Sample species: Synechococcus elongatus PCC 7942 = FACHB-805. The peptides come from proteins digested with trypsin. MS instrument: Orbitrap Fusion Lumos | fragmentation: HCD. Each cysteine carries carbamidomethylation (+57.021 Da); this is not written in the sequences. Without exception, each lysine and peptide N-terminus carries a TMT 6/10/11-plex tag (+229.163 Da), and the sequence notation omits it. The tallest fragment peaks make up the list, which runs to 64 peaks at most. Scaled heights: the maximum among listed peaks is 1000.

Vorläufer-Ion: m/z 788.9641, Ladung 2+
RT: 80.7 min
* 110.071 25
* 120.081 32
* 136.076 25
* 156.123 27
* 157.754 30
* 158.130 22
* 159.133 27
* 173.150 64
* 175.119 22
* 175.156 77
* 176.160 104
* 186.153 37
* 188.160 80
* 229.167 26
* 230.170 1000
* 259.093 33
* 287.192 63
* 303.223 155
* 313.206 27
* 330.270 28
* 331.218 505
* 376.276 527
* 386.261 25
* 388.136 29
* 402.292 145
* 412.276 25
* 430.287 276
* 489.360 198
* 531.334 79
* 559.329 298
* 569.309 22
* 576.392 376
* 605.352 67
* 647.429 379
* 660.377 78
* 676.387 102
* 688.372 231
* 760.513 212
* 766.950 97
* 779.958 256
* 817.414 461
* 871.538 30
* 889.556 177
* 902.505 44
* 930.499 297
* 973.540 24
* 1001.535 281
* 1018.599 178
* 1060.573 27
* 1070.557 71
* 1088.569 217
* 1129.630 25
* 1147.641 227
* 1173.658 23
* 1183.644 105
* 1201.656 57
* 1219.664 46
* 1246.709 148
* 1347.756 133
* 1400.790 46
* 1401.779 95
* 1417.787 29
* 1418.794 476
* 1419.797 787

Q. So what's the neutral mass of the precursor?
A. 1575.914 Da, the result of (m/z minus 1.00728) times 2.

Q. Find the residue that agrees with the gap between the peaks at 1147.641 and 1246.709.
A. Delta = 99.068; match: valine (V) (residue mass 99.068).

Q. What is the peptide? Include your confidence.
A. TVEEELASLK, 99%

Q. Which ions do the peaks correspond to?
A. cleaved tag at 230.170, internal EE at 259.093, a1 at 303.223, b1 at 331.218, y1 at 376.276, internal EEE at 388.136, a2 at 402.292, b2-H2O at 412.276, b2 at 430.287, y2 at 489.360, a3 at 531.334, b3 at 559.329, y3 at 576.392, y4 at 647.429, a4 at 660.377, b4 at 688.372, y5 at 760.513, p-H2O++ at 779.958, b5 at 817.414, y6-H2O at 871.538, y6 at 889.556, a6 at 902.505, b6 at 930.499, a7 at 973.540, b7 at 1001.535, y7 at 1018.599, a8 at 1060.573, b8-H2O at 1070.557, b8 at 1088.569, y8-H2O at 1129.630, y8 at 1147.641, a9 at 1173.658, b9-H2O at 1183.644, b9 at 1201.656, y9 at 1246.709

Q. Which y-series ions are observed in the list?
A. y1, y2, y3, y4, y5, y6, y7, y8 and y9.

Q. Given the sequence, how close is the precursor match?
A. Theory gives m/z 788.9635; the error is then +0.7 ppm.